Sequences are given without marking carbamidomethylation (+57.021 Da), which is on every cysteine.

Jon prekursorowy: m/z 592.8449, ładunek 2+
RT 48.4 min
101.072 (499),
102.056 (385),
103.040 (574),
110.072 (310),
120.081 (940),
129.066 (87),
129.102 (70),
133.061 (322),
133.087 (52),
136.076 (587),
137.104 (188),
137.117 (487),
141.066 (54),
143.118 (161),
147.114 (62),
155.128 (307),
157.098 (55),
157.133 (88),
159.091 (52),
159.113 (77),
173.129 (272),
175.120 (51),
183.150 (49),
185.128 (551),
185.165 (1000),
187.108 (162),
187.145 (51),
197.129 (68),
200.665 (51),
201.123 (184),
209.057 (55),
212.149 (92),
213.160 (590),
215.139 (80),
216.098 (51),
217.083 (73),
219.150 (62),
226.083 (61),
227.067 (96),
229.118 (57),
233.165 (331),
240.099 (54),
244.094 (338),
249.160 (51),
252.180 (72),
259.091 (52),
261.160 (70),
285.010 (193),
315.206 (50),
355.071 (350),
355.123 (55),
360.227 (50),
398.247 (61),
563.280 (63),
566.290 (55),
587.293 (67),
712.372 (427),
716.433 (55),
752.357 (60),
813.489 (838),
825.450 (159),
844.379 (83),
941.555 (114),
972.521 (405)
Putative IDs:
  LVFLGEQSVGK(+8.01) (prob. 99%)
Elemental formula: C48[13C]6H89N11[15N]2O16
Theoretical neutral mass: 1183.6692 Da
Mass error: +5.1 ppm
Bonds covered: 6 of 10
Measured neutral mass: 1183.675 Da
Stretches of unproven order: L1-V2, G5-Q7, S8-V9
Ions assigned: 101.072 -> imm Q | 102.056 -> imm E | 120.081 -> imm F | 137.117 -> y1-18 | 155.128 -> y1 | 185.165 -> a2 | 212.149 -> y2 | 213.160 -> b2 | 360.227 -> b3 | 398.247 -> y4 | 712.372 -> y7 | 825.450 -> y8 | 972.521 -> y9

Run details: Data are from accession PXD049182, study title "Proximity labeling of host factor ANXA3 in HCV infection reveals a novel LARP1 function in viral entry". Sample details: organism: Homo sapiens; hepatitis C virus; strain: Huh7.5; material: cell lysate streptavidin pull-down; extract: biotinylated proteins, streptavidin enrichment, in-gel trypsin digest. Enzyme used for proteolysis: trypsin. The instrument was Q Exactive, and the fragmentation method was HCD.